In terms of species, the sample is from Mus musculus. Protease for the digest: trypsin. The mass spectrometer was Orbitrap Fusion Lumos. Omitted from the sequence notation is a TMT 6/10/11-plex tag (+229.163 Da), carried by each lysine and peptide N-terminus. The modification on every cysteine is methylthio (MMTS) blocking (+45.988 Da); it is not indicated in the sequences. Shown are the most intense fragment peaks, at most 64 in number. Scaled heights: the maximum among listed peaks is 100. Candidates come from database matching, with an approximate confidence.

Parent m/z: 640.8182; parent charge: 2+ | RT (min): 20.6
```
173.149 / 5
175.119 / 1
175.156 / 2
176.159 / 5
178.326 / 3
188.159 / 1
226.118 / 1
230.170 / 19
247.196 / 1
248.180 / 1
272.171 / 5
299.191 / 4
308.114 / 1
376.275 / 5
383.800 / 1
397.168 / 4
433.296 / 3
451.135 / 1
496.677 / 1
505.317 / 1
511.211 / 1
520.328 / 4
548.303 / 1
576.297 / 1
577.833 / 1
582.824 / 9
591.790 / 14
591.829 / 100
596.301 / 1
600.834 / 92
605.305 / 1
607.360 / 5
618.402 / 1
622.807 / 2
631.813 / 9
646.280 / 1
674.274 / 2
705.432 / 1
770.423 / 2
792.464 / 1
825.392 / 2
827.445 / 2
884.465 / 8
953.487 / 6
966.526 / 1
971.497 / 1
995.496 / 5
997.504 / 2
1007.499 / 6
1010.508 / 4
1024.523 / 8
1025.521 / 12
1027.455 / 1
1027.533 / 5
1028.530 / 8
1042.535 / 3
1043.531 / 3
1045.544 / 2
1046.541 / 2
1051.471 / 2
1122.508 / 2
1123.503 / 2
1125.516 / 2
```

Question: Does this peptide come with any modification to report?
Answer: Yes. Modification(s): phosphorylation on S1.

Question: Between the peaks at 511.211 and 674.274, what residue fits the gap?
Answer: Measured gap 163.063 versus residue mass 163.063: a match to tyrosine (Y).

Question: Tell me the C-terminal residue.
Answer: K (lysine).

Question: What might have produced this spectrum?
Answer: S[Phospho]GGYSSGK
Chance of being right: 99%

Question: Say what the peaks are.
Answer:
y(1)	376.275
y(2)	433.296
y(3)	520.328
y(4)	607.360
y(5)	770.423
y(6)	827.445
y(7)	884.465
b(1)	397.168
b(3)	511.211
b(4)	674.274
b(4)-H3PO4	576.297
a(4)	646.280
precursor-H3PO4++	591.829
precursor-H2O++	631.813
cleaved tag	230.170

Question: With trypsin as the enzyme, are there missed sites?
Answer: No.